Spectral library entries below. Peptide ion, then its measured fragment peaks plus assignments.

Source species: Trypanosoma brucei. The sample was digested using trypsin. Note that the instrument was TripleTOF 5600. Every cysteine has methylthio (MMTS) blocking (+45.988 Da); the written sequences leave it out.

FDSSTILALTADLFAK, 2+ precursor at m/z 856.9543
- 120.079 | 89 = imm(F)
- 235.111 | 72 = a2
- 243.137 | 91
- 263.103 | 111 = b2
- 272.171 | 64
- 332.124 | 51 = b3-H2O
- 350.135 | 69 = b3
- 355.125 | 79
- 356.219 | 51
- 365.218 | 83 = y3
- 478.300 | 93 = y4
- 486.223 | 74
- 502.194 | 93
- 508.255 | 51
- 520.201 | 88 = b5-H2O
- 585.326 | 92
- 588.270 | 64
- 593.320 | 111 = y5
- 595.388 | 92
- 609.294 | 83
- 615.283 | 149
- 623.300 | 61 = a6
- 633.294 | 87 = b6-H2O
- 651.295 | 127 = b6
- 664.362 | 160 = y6
- 666.432 | 64
- 668.392 | 55
- 670.332 | 50
- 728.376 | 57
- 732.389 | 59
- 736.374 | 50
- 738.349 | 83
- 764.400 | 58 = b7
- 765.418 | 314 = y7
- 817.403 | 83 = b8-H2O
- 835.419 | 67 = b8
- 838.399 | 82
- 847.963 | 74 = parent-H2O++
- 852.497 | 55
- 853.372 | 270
- 878.492 | 430 = y8
- 923.530 | 74
- 928.504 | 64
- 929.546 | 55
- 930.513 | 89 = b9-H2O
- 949.532 | 615 = y9
- 966.441 | 249
- 985.488 | 68
- 994.560 | 120
- 1044.581 | 108 = y10-H2O
- 1049.560 | 70 = b10
- 1062.617 | 999 = y10
- 1065.513 | 97
- 1069.525 | 59
- 1093.633 | 69
- 1125.656 | 60
- 1175.690 | 223 = y11
- 1175.771 | 64
- 1240.620 | 84
- 1258.695 | 50
- 1276.758 | 142 = y12
- 1284.509 | 49
- 1309.744 | 172
- 1450.775 | 68
Conf.: 0.99

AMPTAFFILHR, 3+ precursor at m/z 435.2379
- 120.080 | 18 = imm(F)
- 127.086 | 89
- 175.090 | 117 = a2
- 181.098 | 12 = internal PT-H2O
- 199.107 | 16 = internal PT
- 203.086 | 79 = b2
- 252.139 | 32 = internal PTA-H2O
- 265.015 | 10
- 270.144 | 19 = internal PTA
- 295.155 | 11 = y2-NH3
- 312.181 | 46 = y2
- 339.052 | 16
- 389.214 | 19
- 417.213 | 37 = internal PTAF
- 425.263 | 100 = y3
- 486.271 | 26
- 536.285 | 16
- 538.346 | 61 = y4
- 546.281 | 11
- 564.278 | 57 = internal PTAFF
- 677.362 | 19 = internal PTAFFI
- 685.414 | 97 = y5
- 693.392 | 11
- 832.482 | 77 = y6
- 903.516 | 18
- 903.521 | 107 = y7
- 927.500 | 10
- 1004.569 | 25 = y8
- 1004.578 | 66
- 1014.547 | 13
- 1014.551 | 16
- 1083.606 | 18 = y9-H2O
- 1101.617 | 999 = y9
- 1303.510 | 46
Conf.: 0.99

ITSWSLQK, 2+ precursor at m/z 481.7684
- 142.124 | 23
- 147.113 | 12 = y1
- 187.145 | 105 = a2
- 197.130 | 20 = b2-H2O
- 215.141 | 168 = b2
- 246.124 | 14 = internal SW-CO
- 257.162 | 16 = y2-H2O
- 258.146 | 30 = y2-NH3
- 274.120 | 25 = internal SW
- 275.173 | 28 = y2
- 284.161 | 31 = b3-H2O
- 343.140 | 19 = internal SWS-H2O
- 361.152 | 20 = internal SWS
- 388.257 | 32 = y3
- 407.216 | 21
- 456.224 | 17
- 475.286 | 98 = y4
- 539.260 | 13
- 557.270 | 12 = b5-H2O
- 602.294 | 11
- 661.366 | 119 = y5
- 730.388 | 17 = y6-H2O
- 730.393 | 47
- 748.398 | 999 = y6
- 813.430 | 39
- 816.421 | 12 = b7
- 831.435 | 35 = y7-H2O
- 849.446 | 573 = y7
- 859.431 | 39
- 926.509 | 89
- 944.518 | 70
- 962.529 | 627 = parent
Conf.: 0.99